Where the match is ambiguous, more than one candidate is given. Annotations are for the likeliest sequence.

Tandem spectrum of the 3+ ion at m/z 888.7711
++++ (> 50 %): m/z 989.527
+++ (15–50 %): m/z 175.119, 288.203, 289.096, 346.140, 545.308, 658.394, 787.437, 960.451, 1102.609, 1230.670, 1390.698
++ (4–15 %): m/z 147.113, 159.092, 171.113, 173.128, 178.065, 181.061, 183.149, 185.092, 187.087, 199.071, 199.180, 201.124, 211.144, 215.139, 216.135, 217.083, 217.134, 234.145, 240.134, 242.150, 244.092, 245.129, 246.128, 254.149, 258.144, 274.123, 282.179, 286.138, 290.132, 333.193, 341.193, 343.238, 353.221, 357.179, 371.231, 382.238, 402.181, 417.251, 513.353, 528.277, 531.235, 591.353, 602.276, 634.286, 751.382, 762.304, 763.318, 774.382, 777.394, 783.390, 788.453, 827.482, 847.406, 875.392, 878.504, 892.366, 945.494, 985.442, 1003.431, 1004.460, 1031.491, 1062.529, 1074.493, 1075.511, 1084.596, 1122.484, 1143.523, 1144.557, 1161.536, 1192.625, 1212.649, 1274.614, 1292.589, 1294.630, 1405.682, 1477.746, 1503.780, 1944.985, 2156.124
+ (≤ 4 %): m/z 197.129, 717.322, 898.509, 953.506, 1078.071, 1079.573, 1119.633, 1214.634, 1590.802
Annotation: 175.119 (y1), 288.203 (y2), 417.251 (y3), 545.308 (y4), 658.394 (y5), 787.437 (y6), 989.527 (y8), 1102.609 (y9), 1230.670 (y10), 1390.698 (y11), 1503.780 (y12), 1590.802 (y13), 531.235 (b5), 602.276 (b6), 762.304 (b7), 875.392 (b8), 1074.493 (b10), 1161.536 (b11), 1274.614 (b12), 528.277 (y4-NH3), 1084.596 (y9-H2O), 1212.649 (y10-H2O), 985.442 (b9-H2O), 1143.523 (b11-H2O), 173.128 (int(SL-CO)), 197.129 (int(LT-H2O)), 201.124 (int(SL)), 215.139 (int(LT)), 216.135 (int(SK)), 240.134 (int(KE-H2O)), 242.150 (int(LQ)), 246.128 (int(C(cam)L-CO)), 258.144 (int(KE)), 274.123 (int(C(cam)L)), 289.096 (int(C(cam)Q)), 402.181 (int(C(cam)LQ))
Shortlist:
1. ASKEDAC(cam)LQASLC(cam)QLTTELQELR | 99%
PTMs: carbamidomethylation on C7 and carbamidomethylation on C13 | Molecular formula: C109H186N32O41S2 | Error: +0.8 ppm | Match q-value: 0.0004 | Protein: Kinetochore protein Spc24 (Spc24, A0A9J7JNN2) | Neutral mass: 2663.291 Da

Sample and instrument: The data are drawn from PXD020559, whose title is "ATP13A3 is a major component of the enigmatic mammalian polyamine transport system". The sample was sourced from Cricetulus griseus. Conditions of this sample: strain: CHO cells; material: cells; extract: membrane fraction. Proteolysis: trypsin. The instrument in this experiment was Q Exactive HF. Where isotope peaks gave a fragment's charge, it was converted to its singly charged m/z.